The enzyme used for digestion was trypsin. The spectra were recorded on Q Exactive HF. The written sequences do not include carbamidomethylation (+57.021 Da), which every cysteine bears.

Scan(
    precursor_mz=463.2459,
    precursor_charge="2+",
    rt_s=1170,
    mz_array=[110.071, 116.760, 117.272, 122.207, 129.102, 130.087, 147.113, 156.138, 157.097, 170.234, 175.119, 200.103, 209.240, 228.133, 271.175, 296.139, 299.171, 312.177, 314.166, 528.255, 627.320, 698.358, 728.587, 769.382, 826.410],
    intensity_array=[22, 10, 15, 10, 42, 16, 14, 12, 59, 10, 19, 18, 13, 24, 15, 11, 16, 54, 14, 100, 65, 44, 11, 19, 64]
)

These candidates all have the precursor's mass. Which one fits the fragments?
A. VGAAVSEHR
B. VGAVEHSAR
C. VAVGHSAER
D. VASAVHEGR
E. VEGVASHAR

A, that is, VGAAVSEHR.

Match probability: 0.99
Peak annotations: immonium H at 110.071 | a(2) at 129.102 | b(2) at 157.097 | y(1) at 175.119 | internal-GAA at 200.103 | b(3) at 228.133 | a(4) at 271.175 | b(4) at 299.171 | y(2) at 312.177 | y(5)^2+ at 314.166 | y(4) at 528.255 | y(5) at 627.320 | y(6) at 698.358 | y(7) at 769.382 | y(8) at 826.410